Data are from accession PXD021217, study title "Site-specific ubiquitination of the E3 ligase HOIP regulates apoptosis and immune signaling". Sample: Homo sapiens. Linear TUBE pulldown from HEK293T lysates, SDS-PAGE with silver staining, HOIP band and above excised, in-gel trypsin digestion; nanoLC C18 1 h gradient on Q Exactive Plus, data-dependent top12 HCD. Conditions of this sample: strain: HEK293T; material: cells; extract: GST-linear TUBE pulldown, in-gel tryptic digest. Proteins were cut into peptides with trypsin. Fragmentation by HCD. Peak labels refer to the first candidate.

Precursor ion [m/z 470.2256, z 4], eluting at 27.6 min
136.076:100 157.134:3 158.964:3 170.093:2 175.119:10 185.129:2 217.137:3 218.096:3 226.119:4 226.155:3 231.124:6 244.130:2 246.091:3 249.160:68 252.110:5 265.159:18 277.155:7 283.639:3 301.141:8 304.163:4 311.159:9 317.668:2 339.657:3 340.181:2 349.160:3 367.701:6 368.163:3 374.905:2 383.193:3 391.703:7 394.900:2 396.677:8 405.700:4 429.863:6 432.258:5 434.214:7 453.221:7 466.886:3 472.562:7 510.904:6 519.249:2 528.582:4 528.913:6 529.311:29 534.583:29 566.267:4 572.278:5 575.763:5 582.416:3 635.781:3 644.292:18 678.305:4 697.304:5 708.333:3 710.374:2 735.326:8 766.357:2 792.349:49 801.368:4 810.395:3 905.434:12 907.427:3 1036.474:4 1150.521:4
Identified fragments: imm. Y = 136.076; internal-IA-CO = 157.134; y(1) = 175.119; internal-IA = 185.129; internal-NM-CO = 218.096; internal-PK = 226.155; internal-DK = 244.130; internal-NM = 246.091; a(2) = 249.160; internal-HN = 252.110; y(4)++ = 265.159; b(2) = 277.155; y(2) = 304.163; y(5)++ = 339.657; y(7)++ = 396.677; y(11)+++ = 429.863; y(3) = 432.258; y(8)++ = 453.221; y(12)+++ = 472.562; y(13)+++ = 510.904; y(4) = 529.311; y(14)+++ = 534.583; y(10)++ = 575.763; y(11)-NH3++ = 635.781; y(11)++ = 644.292; y(5) = 678.305; y(12)++ = 708.333; y(6) = 735.326; y(7) = 792.349; y(14)++ = 801.368; y(8) = 905.434; y(9) = 1036.474; y(10) = 1150.521
ID: YIADKHNMLGGC[+45.9877]PKER - 0.90
Organism: Schistosoma japonicum